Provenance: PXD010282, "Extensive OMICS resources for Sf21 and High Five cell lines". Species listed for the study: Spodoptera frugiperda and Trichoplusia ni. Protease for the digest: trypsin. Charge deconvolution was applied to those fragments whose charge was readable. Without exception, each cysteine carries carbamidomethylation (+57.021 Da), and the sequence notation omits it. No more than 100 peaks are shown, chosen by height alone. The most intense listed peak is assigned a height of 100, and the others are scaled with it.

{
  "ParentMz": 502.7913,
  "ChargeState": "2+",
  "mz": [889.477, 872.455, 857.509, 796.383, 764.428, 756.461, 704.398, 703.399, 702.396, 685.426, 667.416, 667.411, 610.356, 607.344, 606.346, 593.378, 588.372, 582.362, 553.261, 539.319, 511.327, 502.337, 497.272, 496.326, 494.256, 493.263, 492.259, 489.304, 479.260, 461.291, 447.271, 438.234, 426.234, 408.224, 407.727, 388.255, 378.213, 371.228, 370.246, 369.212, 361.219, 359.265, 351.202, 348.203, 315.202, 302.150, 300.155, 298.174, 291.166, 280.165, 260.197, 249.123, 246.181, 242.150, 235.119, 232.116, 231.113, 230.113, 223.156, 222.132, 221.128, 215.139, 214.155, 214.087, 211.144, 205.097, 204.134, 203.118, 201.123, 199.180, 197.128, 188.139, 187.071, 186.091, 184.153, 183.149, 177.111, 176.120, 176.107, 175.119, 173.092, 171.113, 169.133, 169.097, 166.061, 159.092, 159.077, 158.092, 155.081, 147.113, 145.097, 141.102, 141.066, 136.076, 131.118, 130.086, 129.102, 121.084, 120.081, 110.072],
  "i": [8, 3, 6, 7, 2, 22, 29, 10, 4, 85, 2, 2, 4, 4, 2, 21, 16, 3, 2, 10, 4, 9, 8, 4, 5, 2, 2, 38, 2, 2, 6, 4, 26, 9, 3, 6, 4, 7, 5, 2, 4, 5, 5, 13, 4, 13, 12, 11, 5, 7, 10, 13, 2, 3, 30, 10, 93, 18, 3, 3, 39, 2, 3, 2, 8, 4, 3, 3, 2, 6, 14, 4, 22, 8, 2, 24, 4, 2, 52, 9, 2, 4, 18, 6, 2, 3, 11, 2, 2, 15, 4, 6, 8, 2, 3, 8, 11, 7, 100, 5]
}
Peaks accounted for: 147.113 [y1 +K]; 260.197 [y2 +I]; 388.255 [y3 +Q]; 489.304 [y4 +T]; 588.372 [y5 +V]; 685.426 [y6 +P]; 756.461 [y7 +A]; 857.509 [y8 +T]; 249.123 [b2 +FT]; 129.102 [y1-H2O]; 130.086 [y1-NH3]; 370.246 [y3-H2O]; 371.228 [y3-NH3]; 667.416 [y6-H2O]; 231.113 [b2-H2O]; 302.150 [b3-H2O]; 221.128 [a2]; 141.102 [internal-AP-CO]; 145.097 [internal-TA-CO]; 155.081 [internal-TA-H2O]; 169.097 [internal-AP]; 169.133 [internal-PV-CO]; 173.092 [internal-TA]; 197.128 [internal-PV]; 201.123 [internal-VT]; 214.155 [internal-QI-CO]; 230.113 [internal-TQ]; 242.150 [internal-QI]; 280.165 [internal-PVT-H2O]; 298.174 [internal-PVT]; 369.212 [internal-TAPV]; 426.234 [internal-PVTQ]; 539.319 [internal-PVTQI]; 120.081 [imm. F]; 121.084 [imm. F M+1]; 222.132 [a2 M+1]; 232.116 [b2-H2O M+1]
Interpretation: FTAPVTQIK (prob. 99%)
Mods: none | Elemental formula: C47H77N11O13 | Calculated monoisotopic mass: 1003.5702 Da | Precursor mass error: -2.2 ppm | Share of listed intensity explained: 59% | Cleavages seen: 8 of 8 | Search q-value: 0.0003